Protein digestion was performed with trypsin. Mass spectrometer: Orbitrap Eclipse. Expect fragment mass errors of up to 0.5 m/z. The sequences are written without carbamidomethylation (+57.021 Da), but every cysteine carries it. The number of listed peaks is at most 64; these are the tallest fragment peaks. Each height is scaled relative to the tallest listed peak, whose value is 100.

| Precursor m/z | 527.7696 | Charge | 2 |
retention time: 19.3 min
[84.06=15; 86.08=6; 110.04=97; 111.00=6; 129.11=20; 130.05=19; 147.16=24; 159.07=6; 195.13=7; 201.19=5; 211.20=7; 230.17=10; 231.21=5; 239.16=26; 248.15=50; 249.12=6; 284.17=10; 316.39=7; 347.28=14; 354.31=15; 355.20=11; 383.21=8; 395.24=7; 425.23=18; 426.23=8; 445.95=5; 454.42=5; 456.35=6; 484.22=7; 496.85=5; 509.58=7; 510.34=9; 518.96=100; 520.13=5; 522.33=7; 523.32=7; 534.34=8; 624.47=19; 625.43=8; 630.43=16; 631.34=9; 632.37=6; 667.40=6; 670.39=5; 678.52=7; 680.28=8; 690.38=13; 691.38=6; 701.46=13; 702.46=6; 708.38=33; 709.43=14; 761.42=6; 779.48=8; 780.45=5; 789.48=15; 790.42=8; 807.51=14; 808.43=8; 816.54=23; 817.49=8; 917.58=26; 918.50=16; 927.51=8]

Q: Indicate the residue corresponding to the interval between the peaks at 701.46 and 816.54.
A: It works out to 115.08, which fits aspartate (D) (residue mass 115.03).

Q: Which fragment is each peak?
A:
147.16 → y1 +K
248.15 → y2 +T
347.28 → y3 +V
630.43 → y5 +PW
701.46 → y6 +A
816.54 → y7 +D
917.58 → y8 +T
239.16 → b2 +HT
354.31 → b3 +D
425.23 → b4 +A
522.33 → b5 +P
708.38 → b6 +W
807.51 → b7 +V
129.11 → y1-H2O
230.17 → y2-H2O
690.38 → b6-H2O
789.48 → b7-H2O
211.20 → a2
779.48 → a7
518.96 → p-H2O²⁺
159.07 → immonium W
691.38 → b6-H2O+i
702.46 → y6+i
709.43 → b6+i
790.42 → b7-H2O+i
808.43 → b7+i
817.49 → y7+i
918.50 → y8+i

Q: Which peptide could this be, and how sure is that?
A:
* HTDAPWVTK (secure, 99%)

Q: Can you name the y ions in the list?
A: y1, y2, y3, y5, y6, y7 and y8.

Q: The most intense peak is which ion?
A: m/z 518.96, ion p-H2O²⁺, the whole peptide after loss of water.

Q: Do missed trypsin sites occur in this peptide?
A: None present.

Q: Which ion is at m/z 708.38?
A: At m/z 708.38: b6, corresponding to the first 6 residues (HTDAPW), charge 1+.